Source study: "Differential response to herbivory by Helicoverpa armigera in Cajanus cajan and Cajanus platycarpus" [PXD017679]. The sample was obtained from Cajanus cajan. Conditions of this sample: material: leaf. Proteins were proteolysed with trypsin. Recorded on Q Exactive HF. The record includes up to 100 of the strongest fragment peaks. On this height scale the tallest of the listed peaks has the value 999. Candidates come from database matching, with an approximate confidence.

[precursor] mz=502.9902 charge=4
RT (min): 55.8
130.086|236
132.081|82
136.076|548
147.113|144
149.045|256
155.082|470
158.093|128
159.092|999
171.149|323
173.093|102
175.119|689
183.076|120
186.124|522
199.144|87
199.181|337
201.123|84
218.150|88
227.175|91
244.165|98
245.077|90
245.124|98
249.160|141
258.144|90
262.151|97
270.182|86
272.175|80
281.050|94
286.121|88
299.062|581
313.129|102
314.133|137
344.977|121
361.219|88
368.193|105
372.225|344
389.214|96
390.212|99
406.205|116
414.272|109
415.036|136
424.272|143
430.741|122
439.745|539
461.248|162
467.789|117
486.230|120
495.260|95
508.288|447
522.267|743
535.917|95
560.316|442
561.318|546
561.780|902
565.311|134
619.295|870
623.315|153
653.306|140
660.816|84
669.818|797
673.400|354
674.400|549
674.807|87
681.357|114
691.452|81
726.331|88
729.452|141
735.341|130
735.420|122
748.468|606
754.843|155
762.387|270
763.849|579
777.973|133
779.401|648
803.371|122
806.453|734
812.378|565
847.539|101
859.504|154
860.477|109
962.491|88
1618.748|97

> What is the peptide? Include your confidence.
EAGKPGMTDDEVRDFVSR 0.99

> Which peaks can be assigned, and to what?
175.119 -> y1, 262.151 -> y2, 361.219 -> y3, 508.288 -> y4, 623.315 -> y5, 390.212 -> y6^2+, 439.745 -> y7^2+, 561.780 -> y9^2+, 619.295 -> y10^2+, 669.818 -> y11^2+, 735.341 -> y12^2+, 763.849 -> y13^2+, 812.378 -> y14^2+, 158.093 -> y1-NH3, 245.124 -> y2-NH3, 762.387 -> y6-NH3, 860.477 -> y7-H2O, 430.741 -> y7-H2O^2+, 495.260 -> y8-H2O^2+, 660.816 -> y11-H2O^2+, 726.331 -> y12-H2O^2+, 754.843 -> y13-H2O^2+, 803.371 -> y14-H2O^2+, 183.076 -> b2-H2O, 368.193 -> b4-H2O, 522.267 -> b6-H2O, 653.306 -> b7-H2O, 173.093 -> a2, 155.082 -> int. PG, 186.124 -> int. GK, 245.077 -> int. DE, 286.121 -> int. PGM